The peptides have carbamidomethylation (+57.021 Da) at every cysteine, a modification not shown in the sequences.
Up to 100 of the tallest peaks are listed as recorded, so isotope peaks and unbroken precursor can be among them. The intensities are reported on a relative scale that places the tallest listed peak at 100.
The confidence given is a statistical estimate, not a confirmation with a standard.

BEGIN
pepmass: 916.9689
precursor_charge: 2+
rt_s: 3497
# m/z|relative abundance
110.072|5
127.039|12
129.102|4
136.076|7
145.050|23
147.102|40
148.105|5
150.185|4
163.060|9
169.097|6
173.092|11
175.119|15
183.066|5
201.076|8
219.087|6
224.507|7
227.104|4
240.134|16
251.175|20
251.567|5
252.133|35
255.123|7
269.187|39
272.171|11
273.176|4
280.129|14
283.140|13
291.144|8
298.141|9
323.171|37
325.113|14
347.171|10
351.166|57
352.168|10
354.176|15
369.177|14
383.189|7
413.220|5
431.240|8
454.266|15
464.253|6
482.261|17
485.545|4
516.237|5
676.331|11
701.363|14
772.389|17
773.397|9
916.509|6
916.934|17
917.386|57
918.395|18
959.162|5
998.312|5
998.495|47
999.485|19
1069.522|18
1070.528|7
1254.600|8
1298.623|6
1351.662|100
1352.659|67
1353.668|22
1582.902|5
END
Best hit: EPAALPGQAPEAPAETQR
Confidence in the match: 90%
Calculated mass: 1831.9064 Da
Matched intensity: 52%
Cleavages seen: 10 of 17
Taxon: Chlamydomonas reinhardtii
Observed mass: 1831.923 Da
Order taken from the database: E1-P2, G7-Q8, P10-E11, P13-Q17
Fragment annotation:
y13: 1351.662
y13 M+1: 1352.659
b4-H2O: 351.166
y9: 998.495
y13 M+2: 1353.668
y10: 1069.522
b5: 482.261
y7: 772.389
PAA internal: 240.134
a5: 454.266
PGQA internal: 354.176
y1: 175.119
b3-H2O: 280.129
b4: 369.177
y6: 701.363
PGQ internal: 283.140
y13²⁺: 676.331
b4-H2O M+1: 352.168
y7 M+1: 773.397
b3: 298.141
y12: 1254.600
y10 M+1: 1070.528
b5-H2O: 464.253
PA internal: 169.097
y4-NH3: 516.237
b2: 227.104

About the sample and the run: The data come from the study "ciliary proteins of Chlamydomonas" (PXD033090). The sample is from Chlamydomonas reinhardtii. Conditions of this sample: strain: 21gr (CC-1690, mt+); genotype: wild type; material: cilia. The proteins underwent trypsin digestion. Acquired on Q Exactive HF with HCD.